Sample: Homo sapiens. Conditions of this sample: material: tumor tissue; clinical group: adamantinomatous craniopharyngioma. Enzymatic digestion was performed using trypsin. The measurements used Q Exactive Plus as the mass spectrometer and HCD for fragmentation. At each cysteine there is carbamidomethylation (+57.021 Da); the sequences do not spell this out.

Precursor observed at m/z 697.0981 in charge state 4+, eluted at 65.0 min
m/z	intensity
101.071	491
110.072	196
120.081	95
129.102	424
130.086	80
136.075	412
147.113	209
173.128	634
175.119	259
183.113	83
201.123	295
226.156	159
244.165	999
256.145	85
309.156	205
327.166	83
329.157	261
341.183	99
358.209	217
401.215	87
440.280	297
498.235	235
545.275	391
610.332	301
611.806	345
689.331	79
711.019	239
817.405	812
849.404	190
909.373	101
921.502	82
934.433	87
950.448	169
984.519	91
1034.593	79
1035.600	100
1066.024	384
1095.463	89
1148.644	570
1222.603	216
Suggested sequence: TVQPTQPWVDPGEKPLACTAHAPER
Probability correct: 90%
PTMs: only the fixed ones
Molecular formula: C122H189N35O38S
Calculated mass: 2784.3653 Da
Precursor error: -0.7 ppm
Share of listed intensity explained: 48%
Bond coverage: 6 of 24
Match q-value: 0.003
Protein match: Extracellular matrix organizing protein FRAS1 (FRAS1, Q86XX4)
Protein positions: 3614-3638
Peptide ends: one end was not made by the enzyme
Peak labels: 101.071 Imm-Q; 110.072 Imm-H; 173.128 a(2)+; 175.119 y(1)+; 183.113 b(2)-H2O+; 201.123 b(2)+; 309.156 int QPT-H2O; 327.166 int QPT; 401.215 y(3)+; 498.235 int PWVD; 545.275 y(15)+++; 611.806 y(11)++; 711.019 y(19)+++; 817.405 y(15)++; 1066.024 y(19)++; 1222.603 y(11)+